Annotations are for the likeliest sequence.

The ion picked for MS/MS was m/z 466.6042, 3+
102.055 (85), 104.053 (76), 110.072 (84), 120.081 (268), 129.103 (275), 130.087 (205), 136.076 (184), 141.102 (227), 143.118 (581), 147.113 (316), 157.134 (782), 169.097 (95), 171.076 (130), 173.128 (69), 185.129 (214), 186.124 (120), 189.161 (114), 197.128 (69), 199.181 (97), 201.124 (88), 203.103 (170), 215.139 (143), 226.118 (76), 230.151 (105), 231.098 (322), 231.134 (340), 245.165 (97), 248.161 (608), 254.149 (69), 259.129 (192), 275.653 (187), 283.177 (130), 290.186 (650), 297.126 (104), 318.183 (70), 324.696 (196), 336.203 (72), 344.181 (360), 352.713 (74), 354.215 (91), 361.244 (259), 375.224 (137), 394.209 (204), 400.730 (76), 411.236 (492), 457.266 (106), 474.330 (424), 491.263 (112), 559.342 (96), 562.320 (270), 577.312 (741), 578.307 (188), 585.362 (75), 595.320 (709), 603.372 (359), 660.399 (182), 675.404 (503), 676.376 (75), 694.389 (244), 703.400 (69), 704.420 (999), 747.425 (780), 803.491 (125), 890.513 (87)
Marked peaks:
* 102.055 = immonium E
* 129.103 = y1-H2O
* 130.087 = y1-NH3
* 147.113 = y1
* 169.097 = b3-NH3^2
* 173.128 = VT-CO internal
* 186.124 = b1
* 197.128 = IT-H2O internal
* 201.124 = VT internal
* 203.103 = TE-CO internal
* 215.139 = IT internal
* 226.118 = PAG internal
* 230.151 = y2-H2O
* 231.098 = TE internal
* 231.134 = y2-NH3
* 248.161 = y2
* 283.177 = b2
* 336.203 = b3-H2O
* 344.181 = TEL internal
* 352.713 = y6^2
* 354.215 = b3
* 361.244 = y3
* 394.209 = b4-NH3
* 411.236 = b4
* 457.266 = TELI internal
* 474.330 = y4
* 491.263 = b5-NH3
* 577.312 = b6-H2O
* 585.362 = y5-H2O
* 595.320 = b6
* 603.372 = y5
* 676.376 = b7-H2O
* 694.389 = b7
* 704.420 = y6
* 803.491 = y7
* 890.513 = y8
Peptide call: (cam)-KPAGPSVTELITK
Reliability: 0.50
Lower-ranked matches: K(cam)PAGPSVTELITK [0.40]

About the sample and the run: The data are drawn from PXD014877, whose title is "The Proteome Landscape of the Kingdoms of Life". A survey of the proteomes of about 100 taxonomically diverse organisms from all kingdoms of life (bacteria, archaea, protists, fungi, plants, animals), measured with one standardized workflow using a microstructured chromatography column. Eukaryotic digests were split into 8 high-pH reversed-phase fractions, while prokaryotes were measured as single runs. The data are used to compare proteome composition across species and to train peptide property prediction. Conditions of this sample: organism: Gallus gallus; fraction: high-pH fraction 7. Digestion: trypsin. How were the spectra acquired? On Q Exactive, using HCD.